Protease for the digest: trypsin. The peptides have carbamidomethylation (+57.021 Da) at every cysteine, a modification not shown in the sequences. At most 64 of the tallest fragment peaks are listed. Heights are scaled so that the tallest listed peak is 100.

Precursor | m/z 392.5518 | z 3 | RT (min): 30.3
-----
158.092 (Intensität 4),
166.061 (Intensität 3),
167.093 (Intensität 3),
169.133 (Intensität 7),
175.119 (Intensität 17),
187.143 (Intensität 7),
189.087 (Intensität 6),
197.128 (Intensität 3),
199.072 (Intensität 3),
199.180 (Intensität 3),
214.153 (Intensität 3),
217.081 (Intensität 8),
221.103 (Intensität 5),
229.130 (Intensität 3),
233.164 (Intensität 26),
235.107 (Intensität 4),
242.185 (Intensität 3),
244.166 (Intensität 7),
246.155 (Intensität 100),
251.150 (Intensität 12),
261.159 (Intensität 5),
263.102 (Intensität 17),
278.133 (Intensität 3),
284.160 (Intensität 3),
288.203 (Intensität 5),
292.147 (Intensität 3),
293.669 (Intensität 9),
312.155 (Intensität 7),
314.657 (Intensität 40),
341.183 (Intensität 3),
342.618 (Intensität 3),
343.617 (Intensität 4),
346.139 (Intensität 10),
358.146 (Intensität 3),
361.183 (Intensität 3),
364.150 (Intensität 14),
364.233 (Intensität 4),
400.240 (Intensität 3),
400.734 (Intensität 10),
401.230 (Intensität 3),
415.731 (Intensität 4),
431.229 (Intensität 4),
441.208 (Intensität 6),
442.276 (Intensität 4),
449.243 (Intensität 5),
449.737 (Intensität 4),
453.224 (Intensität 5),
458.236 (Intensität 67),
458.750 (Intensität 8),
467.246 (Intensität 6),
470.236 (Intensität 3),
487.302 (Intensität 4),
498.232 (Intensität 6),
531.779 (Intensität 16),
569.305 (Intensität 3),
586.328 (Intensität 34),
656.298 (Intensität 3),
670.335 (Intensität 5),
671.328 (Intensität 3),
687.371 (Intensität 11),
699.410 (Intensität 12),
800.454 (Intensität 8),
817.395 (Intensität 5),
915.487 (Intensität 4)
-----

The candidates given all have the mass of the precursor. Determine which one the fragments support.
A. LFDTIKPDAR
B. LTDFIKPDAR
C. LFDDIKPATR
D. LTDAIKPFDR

Option A: LFDTIKPDAR. Matched b and y ions per candidate: 12 for A, 8 for B, 6 for C and 2 for D.

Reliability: high, 99%
Peak assignments: {"158.092": "y1-NH3", "175.119": "y1", "189.087": "internal DT-CO", "199.072": "internal DT-H2O", "217.081": "internal DT", "229.130": "y2-NH3", "233.164": "a2", "235.107": "internal FD-CO", "242.185": "internal IK", "246.155": "y2", "261.159": "b2", "263.102": "internal FD", "293.669": "y5++", "341.183": "internal KPD", "346.139": "internal FDT-H2O", "361.183": "y3", "364.150": "internal FDT", "400.734": "y7++", "441.208": "y4-NH3", "449.243": "y8-H2O++", "449.737": "y8-NH3++", "458.236": "y4", "531.779": "y9++", "569.305": "y5-NH3", "586.328": "y5", "699.410": "y6", "800.454": "y7", "915.487": "y8"}